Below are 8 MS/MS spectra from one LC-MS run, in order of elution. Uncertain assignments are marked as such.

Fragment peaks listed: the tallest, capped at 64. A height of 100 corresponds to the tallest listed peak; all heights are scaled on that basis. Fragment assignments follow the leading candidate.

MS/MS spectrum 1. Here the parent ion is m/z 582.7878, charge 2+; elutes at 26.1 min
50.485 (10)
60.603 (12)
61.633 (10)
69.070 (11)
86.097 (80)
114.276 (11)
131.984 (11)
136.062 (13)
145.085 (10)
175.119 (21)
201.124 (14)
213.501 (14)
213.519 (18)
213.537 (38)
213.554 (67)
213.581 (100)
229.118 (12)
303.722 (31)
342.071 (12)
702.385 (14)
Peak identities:
m/z 86.097: L/I immonium
m/z 175.119: y1
m/z 702.385: y6
m/z 201.124: a2
m/z 229.118: b2
Match: IDSM(ox)TNQAIR
Confidence in the match: fairly confident

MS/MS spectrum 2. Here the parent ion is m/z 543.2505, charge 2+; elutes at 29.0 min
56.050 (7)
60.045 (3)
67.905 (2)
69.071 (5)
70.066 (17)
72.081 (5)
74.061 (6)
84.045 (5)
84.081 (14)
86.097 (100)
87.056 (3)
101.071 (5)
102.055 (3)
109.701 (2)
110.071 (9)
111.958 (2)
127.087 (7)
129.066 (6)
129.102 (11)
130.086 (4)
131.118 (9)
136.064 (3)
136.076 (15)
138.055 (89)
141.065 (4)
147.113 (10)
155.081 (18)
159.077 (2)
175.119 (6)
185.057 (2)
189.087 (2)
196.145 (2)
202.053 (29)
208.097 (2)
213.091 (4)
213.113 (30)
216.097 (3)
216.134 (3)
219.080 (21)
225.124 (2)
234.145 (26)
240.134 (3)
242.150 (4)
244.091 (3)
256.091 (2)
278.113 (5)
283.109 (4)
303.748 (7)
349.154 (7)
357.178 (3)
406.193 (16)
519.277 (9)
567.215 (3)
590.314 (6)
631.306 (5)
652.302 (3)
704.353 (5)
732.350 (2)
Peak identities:
m/z 86.097: L/I immonium
m/z 234.145: y2
m/z 219.080: b2
m/z 155.081: b2-CH4SO
m/z 406.193: y4
m/z 136.076: Y immonium
m/z 84.081: K-NH3 immonium
m/z 129.102: y1-H2O
m/z 147.113: y1
m/z 519.277: y5
m/z 590.314: y6
m/z 704.353: y7
m/z 130.086: y1-NH3
m/z 242.150: int(ALG)
m/z 87.056: N immonium
m/z 357.178: int(ALGD)
m/z 60.045: S immonium
m/z 216.134: y2-H2O
Match: AM(ox)YNALGDSK
Confidence in the match: confident

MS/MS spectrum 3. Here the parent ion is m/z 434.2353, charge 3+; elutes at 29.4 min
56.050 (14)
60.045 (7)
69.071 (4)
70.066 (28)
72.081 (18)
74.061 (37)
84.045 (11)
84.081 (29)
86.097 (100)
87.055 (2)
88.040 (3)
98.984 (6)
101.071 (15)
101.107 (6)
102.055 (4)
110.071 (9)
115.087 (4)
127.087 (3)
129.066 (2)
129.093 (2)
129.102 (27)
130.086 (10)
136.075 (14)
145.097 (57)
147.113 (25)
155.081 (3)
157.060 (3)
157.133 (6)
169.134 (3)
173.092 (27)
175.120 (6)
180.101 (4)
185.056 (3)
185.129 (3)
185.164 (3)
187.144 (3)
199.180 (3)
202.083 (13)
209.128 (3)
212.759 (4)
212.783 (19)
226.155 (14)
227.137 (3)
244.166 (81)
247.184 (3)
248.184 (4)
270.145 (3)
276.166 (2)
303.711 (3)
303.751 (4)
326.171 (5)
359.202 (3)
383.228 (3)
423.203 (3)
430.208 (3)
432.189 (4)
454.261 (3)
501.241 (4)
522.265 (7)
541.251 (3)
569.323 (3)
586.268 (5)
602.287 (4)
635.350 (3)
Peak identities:
m/z 86.097: L/I immonium
m/z 244.166: y2
m/z 145.097: a2
m/z 74.061: y1++
m/z 84.081: K-NH3 immonium
m/z 70.066: P immonium
m/z 129.102: y1-H2O
m/z 173.092: b2
m/z 147.113: y1
m/z 226.155: y2-H2O
m/z 130.086: y1-NH3
m/z 101.107: K immonium
m/z 157.133: int(AI-CO)
m/z 326.171: int(PLD)
m/z 586.268: b6-H2O
m/z 180.101: y3++
m/z 432.189: int(IGNM(ox))
m/z 454.261: y4-H2O
m/z 569.323: y5
m/z 155.081: b2-H2O
m/z 227.137: y2-NH3
m/z 88.040: D immonium
m/z 185.129: int(AI)
m/z 276.166: y5-H2O++
m/z 87.055: N immonium
Match: TAIGNM(ox)KPLDPK
Confidence in the match: fairly confident

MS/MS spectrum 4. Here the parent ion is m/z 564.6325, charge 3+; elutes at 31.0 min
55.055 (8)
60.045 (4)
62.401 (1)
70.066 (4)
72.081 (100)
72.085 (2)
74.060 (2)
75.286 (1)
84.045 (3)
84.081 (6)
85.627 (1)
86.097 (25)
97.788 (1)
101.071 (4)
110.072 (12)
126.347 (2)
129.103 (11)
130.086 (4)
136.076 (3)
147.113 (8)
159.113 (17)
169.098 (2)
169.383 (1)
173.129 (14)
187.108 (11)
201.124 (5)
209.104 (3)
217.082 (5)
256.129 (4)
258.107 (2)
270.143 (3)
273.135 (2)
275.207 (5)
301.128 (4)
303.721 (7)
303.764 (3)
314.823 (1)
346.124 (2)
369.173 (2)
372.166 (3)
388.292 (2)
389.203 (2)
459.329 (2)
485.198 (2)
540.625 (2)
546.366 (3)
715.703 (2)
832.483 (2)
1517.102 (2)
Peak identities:
m/z 72.081: V immonium
m/z 86.097: L/I immonium
m/z 159.113: a2
m/z 173.129: int(SI-CO)
m/z 187.108: b2
m/z 129.103: y1-H2O
m/z 147.113: y1
m/z 84.081: K-NH3 immonium
m/z 275.207: y2
m/z 201.124: int(SI)
m/z 217.082: int(TD)
m/z 60.045: S immonium
m/z 101.071: Q immonium
m/z 130.086: y1-NH3
m/z 256.129: b3-H2O
m/z 84.045: E-H2O immonium
m/z 546.366: y5
m/z 74.060: y1++
m/z 832.483: y8
m/z 389.203: int(SSIT)
m/z 388.292: y3
m/z 346.124: int(TDE)
m/z 169.098: b2-H2O
m/z 459.329: y4
m/z 258.107: int(EQ)
Match: VSSITDEQSAQSALKK
Confidence in the match: fairly confident

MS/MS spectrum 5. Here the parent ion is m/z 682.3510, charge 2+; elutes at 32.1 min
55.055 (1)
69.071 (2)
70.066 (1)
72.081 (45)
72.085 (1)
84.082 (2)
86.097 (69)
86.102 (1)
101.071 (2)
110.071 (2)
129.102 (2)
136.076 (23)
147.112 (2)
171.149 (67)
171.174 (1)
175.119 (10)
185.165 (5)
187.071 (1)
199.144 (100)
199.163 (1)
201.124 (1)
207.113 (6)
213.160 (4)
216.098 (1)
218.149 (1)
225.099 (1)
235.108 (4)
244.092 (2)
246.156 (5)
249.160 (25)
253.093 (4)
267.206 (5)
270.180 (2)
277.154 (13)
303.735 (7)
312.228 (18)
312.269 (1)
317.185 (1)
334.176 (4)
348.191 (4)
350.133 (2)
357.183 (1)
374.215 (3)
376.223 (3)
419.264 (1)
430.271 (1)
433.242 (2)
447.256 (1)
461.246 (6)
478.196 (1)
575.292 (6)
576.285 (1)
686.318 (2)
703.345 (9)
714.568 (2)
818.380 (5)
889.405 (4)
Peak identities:
m/z 199.144: b2
m/z 86.097: L/I immonium
m/z 171.149: a2
m/z 72.081: V immonium
m/z 249.160: int(IY-CO)
m/z 136.076: Y immonium
m/z 312.228: b3
m/z 277.154: int(IY)
m/z 175.119: y1
m/z 703.345: y6
m/z 461.246: y4
m/z 575.292: y5
m/z 207.113: int(YA-CO)
m/z 246.156: y2
m/z 185.165: int(VI-CO)
m/z 818.380: y7
m/z 235.108: int(YA)
m/z 348.191: int(IYA)
m/z 889.405: y8
m/z 213.160: int(VI)
m/z 374.215: y3
m/z 376.223: int(VIY)
m/z 244.092: int(DQ)
m/z 350.133: int(YAD)
m/z 686.318: y6-NH3
m/z 101.071: Q immonium
m/z 216.098: int(SQ)
m/z 187.071: int(AD)
m/z 478.196: int(YADQ)
Match: VVIYADQNSQAR
Confidence in the match: confident

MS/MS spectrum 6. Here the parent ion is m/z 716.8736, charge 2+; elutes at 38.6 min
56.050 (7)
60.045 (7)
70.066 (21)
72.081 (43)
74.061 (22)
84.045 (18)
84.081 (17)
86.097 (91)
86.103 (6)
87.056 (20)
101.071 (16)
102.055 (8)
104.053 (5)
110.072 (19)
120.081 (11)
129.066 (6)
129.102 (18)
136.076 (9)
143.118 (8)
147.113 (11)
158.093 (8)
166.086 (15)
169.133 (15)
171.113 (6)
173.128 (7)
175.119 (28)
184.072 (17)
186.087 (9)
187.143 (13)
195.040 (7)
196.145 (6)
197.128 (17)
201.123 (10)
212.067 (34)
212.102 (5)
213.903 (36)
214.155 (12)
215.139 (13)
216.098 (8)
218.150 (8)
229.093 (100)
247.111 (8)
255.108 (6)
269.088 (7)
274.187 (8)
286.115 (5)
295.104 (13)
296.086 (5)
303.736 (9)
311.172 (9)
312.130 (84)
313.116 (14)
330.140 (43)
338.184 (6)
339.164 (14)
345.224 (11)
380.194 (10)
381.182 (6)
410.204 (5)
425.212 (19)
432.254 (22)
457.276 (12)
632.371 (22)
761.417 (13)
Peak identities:
m/z 229.093: b2
m/z 86.097: L/I immonium
m/z 312.130: b3-H2O
m/z 72.081: V immonium
m/z 330.140: b3
m/z 212.067: b2-NH3
m/z 175.119: y1
m/z 632.371: y6
m/z 432.254: y4
m/z 74.061: T immonium
m/z 87.056: a1
m/z 425.212: b4-H2O
m/z 84.045: E-H2O immonium
m/z 197.128: int(TI-H2O)
m/z 101.071: Q immonium
m/z 313.116: b3-NH3
m/z 215.139: int(TI)
m/z 761.417: y7
m/z 187.143: int(TI-CO)
m/z 345.224: y3
m/z 201.123: int(SL)
m/z 216.098: int(NT)
m/z 143.118: int(AV-CO)
m/z 158.093: y1-NH3
m/z 102.055: E immonium
m/z 274.187: y2
m/z 173.128: int(SL-CO)
m/z 60.045: S immonium
m/z 171.113: int(AV)
Match: NNTITQESLSAVR
Confidence in the match: confident

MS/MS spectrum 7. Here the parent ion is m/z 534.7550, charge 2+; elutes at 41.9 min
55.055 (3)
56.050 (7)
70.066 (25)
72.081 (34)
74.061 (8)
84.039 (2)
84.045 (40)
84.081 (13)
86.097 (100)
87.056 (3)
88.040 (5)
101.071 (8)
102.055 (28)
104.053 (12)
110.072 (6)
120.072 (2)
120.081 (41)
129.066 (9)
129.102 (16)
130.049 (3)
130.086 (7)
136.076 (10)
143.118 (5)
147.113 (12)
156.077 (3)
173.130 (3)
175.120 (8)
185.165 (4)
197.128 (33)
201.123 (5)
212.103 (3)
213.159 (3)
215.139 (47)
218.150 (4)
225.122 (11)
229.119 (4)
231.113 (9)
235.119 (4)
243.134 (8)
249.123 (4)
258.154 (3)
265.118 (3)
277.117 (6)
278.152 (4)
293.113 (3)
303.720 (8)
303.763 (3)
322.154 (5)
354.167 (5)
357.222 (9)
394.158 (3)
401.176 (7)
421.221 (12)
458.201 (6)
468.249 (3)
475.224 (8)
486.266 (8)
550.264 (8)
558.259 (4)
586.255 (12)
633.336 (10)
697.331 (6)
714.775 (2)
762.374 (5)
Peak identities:
m/z 86.097: L/I immonium
m/z 215.139: a2
m/z 120.081: F immonium
m/z 84.045: E-H2O immonium
m/z 72.081: V immonium
m/z 102.055: a1
m/z 104.053: M immonium
m/z 421.221: y3
m/z 225.122: b2-H2O
m/z 633.336: y5-CH4SO
m/z 357.222: y3-CH4SO
m/z 486.266: y4-CH4SO
m/z 550.264: y4
m/z 175.120: y1
m/z 243.134: b2
m/z 697.331: y5
m/z 277.117: int(EF)
m/z 322.154: y2
m/z 354.167: b3-H2O
m/z 201.123: int(EV-CO)
m/z 762.374: y6-CH4SO
m/z 229.119: int(EV)
m/z 249.123: int(EF-CO)
m/z 258.154: y2-CH4SO
Match: EIEFEVM(ox)R
Confidence in the match: confident

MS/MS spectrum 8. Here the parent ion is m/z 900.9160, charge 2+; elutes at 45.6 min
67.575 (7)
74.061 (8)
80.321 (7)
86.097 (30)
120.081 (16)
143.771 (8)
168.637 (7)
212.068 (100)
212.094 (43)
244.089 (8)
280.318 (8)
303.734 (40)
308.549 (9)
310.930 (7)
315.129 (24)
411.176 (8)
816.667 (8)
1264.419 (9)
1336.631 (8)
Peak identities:
m/z 86.097: L/I immonium
m/z 315.129: b3
m/z 120.081: F immonium
m/z 74.061: T immonium
m/z 244.089: b2
Match: QDALFSNFETSHNYK
Confidence in the match: tentative

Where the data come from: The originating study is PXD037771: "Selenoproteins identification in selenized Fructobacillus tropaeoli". The sample was prepared from Fructobacillus tropaeoli. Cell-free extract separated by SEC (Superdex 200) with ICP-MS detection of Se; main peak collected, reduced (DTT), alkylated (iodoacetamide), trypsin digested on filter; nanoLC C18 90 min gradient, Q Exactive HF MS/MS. Recorded for this sample: strain: CRL 2034; material: cell-free extract; medium: MRSf; time: 24 h growth; extract: size-exclusion chromatography selenium peak fraction, trypsin digest. Enzymatic digestion was performed using trypsin. The instrument in this experiment was Q Exactive HF; ions were fragmented by HCD.